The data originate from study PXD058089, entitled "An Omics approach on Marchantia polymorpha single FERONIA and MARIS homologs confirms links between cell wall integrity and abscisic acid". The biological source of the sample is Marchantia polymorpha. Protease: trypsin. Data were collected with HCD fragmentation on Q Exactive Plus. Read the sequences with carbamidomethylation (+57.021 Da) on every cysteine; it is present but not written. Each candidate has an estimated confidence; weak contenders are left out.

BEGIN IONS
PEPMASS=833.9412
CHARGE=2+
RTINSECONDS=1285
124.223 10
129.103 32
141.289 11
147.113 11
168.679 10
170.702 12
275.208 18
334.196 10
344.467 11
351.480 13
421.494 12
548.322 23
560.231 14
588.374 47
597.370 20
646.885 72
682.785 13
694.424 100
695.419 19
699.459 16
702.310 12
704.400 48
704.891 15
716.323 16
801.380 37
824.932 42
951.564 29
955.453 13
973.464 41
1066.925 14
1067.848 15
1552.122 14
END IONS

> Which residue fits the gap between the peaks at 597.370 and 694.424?
The observed gap, 97.054, agrees with the residue mass of proline (P), 97.053.

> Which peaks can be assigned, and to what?
129.103 = y1-H2O+; 147.113 = y1+; 275.208 = y2+; 548.322 = int PPPQK; 560.231 = b6+; 597.370 = y5+; 646.885 = y13++; 694.424 = y6+; 704.400 = y14++; 716.323 = b8+; 824.932 = p-H2O++; 951.564 = y9+; 955.453 = b11-H2O+; 973.464 = b11+

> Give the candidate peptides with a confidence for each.
SGDN(+0.98)GKGVSVAPPPQKK
Estimated confidence: very strong